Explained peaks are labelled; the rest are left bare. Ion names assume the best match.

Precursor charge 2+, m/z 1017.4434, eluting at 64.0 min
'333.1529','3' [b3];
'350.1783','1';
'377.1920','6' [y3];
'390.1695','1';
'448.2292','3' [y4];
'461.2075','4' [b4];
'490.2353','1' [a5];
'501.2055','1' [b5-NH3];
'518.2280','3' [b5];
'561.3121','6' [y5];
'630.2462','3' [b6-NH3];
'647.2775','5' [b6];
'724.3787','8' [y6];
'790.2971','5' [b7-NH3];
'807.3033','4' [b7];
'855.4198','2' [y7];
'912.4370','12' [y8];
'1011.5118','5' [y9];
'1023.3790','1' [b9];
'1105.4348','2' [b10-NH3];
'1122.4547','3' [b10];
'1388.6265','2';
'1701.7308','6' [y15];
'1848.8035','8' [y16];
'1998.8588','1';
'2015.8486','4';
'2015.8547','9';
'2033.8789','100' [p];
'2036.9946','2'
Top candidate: ANFQGEC(cam)SEVGMYLAMAR
Certainty: 99%
Error: -4.1 ppm
Intensity explained: 90%
Bond coverage: 13 of 17
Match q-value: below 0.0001
Stretches of unproven order: A1-N2, S8-E9, M16-R18

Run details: Protein digestion was performed with trypsin.